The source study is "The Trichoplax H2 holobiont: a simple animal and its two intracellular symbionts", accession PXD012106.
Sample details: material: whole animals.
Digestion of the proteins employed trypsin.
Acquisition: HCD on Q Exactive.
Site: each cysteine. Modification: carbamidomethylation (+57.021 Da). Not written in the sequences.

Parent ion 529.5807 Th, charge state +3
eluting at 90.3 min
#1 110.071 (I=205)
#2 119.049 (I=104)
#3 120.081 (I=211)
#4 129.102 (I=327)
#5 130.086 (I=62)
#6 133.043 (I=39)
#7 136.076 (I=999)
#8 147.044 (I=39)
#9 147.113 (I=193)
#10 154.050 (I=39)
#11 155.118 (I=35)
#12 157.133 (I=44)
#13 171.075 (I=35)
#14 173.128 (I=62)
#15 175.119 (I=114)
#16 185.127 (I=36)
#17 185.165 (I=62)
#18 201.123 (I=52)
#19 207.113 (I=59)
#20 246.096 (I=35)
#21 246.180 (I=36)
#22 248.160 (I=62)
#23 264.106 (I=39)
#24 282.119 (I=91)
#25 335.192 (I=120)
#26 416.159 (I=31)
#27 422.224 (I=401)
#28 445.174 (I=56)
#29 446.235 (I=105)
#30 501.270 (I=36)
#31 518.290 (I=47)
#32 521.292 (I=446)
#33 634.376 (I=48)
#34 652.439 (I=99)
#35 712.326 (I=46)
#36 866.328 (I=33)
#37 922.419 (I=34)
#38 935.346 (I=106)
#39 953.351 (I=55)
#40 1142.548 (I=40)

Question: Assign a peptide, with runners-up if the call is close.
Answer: YGSHFCGGSIVSSTK
ID confidence: 0.99

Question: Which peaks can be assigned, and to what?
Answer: 110.071 immonium H, 120.081 immonium F, 129.102 y1-18, 130.086 y1-17, 133.043 immonium C(cam), 136.076 immonium Y, 147.113 y1, 173.128 internal SI-28, 201.123 internal SI, 248.160 y2, 282.119 internal GSH, 335.192 y3, 422.224 y4, 521.292 y5, 634.376 y6, 712.326 y14^2+, 866.328 b8, 935.346 b9-18, 953.351 b9, 1142.548 y11